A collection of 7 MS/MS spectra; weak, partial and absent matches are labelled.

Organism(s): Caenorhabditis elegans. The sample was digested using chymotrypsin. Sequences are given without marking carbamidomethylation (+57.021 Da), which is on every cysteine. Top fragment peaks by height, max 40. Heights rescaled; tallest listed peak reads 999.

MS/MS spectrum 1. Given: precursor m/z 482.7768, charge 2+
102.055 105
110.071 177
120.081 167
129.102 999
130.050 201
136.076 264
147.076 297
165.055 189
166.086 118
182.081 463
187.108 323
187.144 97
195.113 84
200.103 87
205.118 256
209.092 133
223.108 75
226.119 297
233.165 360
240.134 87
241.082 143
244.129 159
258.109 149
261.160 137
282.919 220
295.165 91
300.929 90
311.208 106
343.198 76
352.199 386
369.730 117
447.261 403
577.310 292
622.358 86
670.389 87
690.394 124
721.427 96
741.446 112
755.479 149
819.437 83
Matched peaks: y1 at 182.081, y2 at 295.165, y5 at 622.358, y6 at 721.427, b2 at 244.129, b3 at 343.198, b6 at 670.389, b2-H2O at 226.119, imm. Y at 136.076
Possible peptides:
* DKVKAQLY	98%

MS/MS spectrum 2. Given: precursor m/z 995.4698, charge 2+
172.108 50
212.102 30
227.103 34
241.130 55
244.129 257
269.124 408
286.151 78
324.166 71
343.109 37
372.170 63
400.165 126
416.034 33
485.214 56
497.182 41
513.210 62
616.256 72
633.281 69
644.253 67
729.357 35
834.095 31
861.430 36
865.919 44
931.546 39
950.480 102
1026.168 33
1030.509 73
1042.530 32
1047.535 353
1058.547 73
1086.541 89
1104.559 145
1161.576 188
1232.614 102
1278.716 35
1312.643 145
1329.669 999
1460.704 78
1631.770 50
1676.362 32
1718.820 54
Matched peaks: y2 at 244.129, y9 at 950.480, y10 at 1047.535, y11 at 1104.559, y12 at 1161.576, y13 at 1232.614, y14 at 1329.669, y15 at 1460.704, y17 at 1631.770, y2-NH3 at 227.103, y10-NH3 at 1030.509, y14-NH3 at 1312.643, b6-NH3 at 513.210, b7-NH3 at 644.253, int(PN) at 212.102, int(PGN) at 269.124, int(PGNM) at 400.165
Possible peptides:
* GGFPGNMPAGGPPNNRGPAPQ	90%

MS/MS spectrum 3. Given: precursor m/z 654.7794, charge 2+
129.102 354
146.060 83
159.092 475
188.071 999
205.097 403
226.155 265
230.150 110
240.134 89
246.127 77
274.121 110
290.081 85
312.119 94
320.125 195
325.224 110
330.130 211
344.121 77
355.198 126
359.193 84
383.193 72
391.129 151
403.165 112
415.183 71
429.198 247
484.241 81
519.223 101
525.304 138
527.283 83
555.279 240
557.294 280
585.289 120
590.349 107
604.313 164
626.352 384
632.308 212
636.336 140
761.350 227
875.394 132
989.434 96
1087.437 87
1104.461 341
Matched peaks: y1 at 205.097, y2 at 320.125, b2 at 230.150, b3 at 359.193, b4 at 519.223, b5 at 632.308, b6 at 761.350, b7 at 875.394, b8 at 989.434, b9 at 1104.461, b7-H2O²⁺ at 429.198, b9-NH3 at 1087.437, a5 at 604.313, int(NND) at 344.121, int(TEC) at 391.129, int(ECL) at 403.165, imm. W at 159.092
Possible peptides:
* KTECLENNDW	99%

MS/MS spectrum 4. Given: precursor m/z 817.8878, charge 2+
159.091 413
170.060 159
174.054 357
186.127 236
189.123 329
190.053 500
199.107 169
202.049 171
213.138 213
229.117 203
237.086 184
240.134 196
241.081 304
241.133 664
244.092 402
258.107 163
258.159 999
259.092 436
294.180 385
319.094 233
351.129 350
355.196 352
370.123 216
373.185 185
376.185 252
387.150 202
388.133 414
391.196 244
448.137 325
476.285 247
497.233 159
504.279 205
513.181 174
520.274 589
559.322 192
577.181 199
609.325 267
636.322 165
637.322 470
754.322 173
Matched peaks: y2 at 294.180, y4 at 520.274, a2 at 258.159, imm. W at 159.091
Possible peptides:
* WVGASENEELPEKF	45%
* none of these	55%

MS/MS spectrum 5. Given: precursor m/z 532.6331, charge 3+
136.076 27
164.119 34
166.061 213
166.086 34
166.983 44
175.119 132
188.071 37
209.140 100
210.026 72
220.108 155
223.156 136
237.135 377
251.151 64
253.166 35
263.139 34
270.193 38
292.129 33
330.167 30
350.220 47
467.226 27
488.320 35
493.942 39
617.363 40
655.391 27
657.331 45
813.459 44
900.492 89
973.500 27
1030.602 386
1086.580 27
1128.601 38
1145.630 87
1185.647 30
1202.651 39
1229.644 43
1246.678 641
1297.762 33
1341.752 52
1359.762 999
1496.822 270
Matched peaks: y1 at 175.119, y4 at 488.320, y5 at 617.363, y9 at 1030.602, y10 at 1145.630, y11 at 1246.678, y12 at 1359.762, y13 at 1496.822, b2 at 237.135, b3 at 350.220, y7-NH3 at 813.459, y8-NH3 at 900.492, y10-NH3 at 1128.601, y11-NH3 at 1229.644, y12-H2O at 1341.752, a2 at 209.140, int(HI-CO) at 223.156, int(HI) at 251.151, int(ITD) at 330.167, int(HITD) at 467.226
Possible peptides:
* VHITDISGRETIVR	99%

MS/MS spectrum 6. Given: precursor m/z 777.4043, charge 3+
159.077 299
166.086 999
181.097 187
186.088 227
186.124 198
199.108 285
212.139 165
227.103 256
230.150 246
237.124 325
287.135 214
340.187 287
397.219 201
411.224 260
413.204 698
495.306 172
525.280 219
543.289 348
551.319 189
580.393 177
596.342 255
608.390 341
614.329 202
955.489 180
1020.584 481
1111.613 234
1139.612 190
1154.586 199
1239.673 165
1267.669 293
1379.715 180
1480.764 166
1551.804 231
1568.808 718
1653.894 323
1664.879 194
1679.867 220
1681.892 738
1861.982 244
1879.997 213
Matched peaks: y1 at 166.086, y2 at 237.124, b2 at 186.088, b3 at 287.135, b5 at 543.289, b6 at 614.329, b14 at 1568.808, b15 at 1681.892, b17 at 1879.997, y11-NH3 at 1239.673, b4-H2O at 397.219, b5-H2O at 525.280, b15-NH3 at 1664.879, b17-H2O at 1861.982, a15 at 1653.894, int(PT-H2O) at 181.097, int(PT) at 199.108, int(TK-H2O) at 212.139, int(EP) at 227.103, int(TK) at 230.150, int(PTVD) at 413.204, int(PRIQ) at 495.306, int(PRIQL) at 608.390
Possible peptides:
* ANTKQATTEEPRIQLPTVDAF	90%

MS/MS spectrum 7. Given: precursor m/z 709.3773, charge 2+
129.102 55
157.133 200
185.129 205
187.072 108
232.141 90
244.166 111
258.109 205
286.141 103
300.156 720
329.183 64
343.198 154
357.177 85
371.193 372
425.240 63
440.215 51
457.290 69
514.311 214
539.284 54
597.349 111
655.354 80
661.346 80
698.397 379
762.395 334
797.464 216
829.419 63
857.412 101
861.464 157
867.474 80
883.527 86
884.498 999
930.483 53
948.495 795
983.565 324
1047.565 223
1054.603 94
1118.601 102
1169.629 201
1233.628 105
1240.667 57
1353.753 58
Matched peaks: y2 at 232.141, y4 at 457.290, y5 at 514.311, y6 at 661.346, y7 at 762.395, y8 at 861.464, y9 at 948.495, y10 at 1047.565, y11 at 1118.601, y12 at 1233.628, b2 at 185.129, b3 at 300.156, b4 at 371.193, y6-CH4SO at 597.349, y7-CH4SO at 698.397, y8-CH4SO at 797.464, y9-CH4SO at 884.498, y9-H2O at 930.483, y10-CH4SO at 983.565, y11-CH4SO at 1054.603, y12-CH4SO at 1169.629, y13-CH4SO at 1240.667, b6-H2O at 539.284, a2 at 157.133, a4 at 343.198, int(AD) at 187.072, int(ADA) at 258.109, int(DAV) at 286.141, int(ADAV) at 357.177
Possible peptides:
* LADAVSVTM(ox)GPKGR	99%